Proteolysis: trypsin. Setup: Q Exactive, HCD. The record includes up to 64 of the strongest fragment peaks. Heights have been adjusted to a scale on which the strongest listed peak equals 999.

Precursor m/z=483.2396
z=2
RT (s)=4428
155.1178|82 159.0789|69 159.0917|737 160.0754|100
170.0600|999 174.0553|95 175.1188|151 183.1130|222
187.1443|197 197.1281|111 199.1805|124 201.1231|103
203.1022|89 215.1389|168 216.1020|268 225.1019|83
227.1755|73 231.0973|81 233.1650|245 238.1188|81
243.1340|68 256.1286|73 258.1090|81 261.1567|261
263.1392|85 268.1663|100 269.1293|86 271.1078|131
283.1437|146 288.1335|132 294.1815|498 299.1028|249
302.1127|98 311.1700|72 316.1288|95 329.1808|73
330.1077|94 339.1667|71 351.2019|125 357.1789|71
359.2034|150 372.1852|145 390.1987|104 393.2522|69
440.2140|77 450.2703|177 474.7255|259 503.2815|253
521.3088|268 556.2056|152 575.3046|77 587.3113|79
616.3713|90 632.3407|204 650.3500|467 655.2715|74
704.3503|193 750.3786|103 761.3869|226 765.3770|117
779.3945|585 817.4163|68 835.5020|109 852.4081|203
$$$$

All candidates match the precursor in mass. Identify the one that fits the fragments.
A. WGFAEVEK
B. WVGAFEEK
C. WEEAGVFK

Result: C, WEEAGVFK. Matched b and y fragment ions: 3 for A, 2 for B and 9 for C.

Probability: 99%
Fragment matches:
| m/z | ion |
|---|---|
| 159.0917 | imm. W |
| 779.3945 | y7 |
| 294.1815 | y2 |
| 650.3500 | y6 |
| 521.3088 | y5 |
| 261.1567 | y5++ |
| 474.7255 | prec-NH3++ |
| 761.3869 | y7-H2O |
| 632.3407 | y6-H2O |
| 450.2703 | y4 |
| 288.1335 | a2 |
| 390.1987 | y7++ |
| 316.1288 | b2 |
| 258.1090 | internal EAG |
| 357.1789 | internal EAGV |
| 393.2522 | y3 |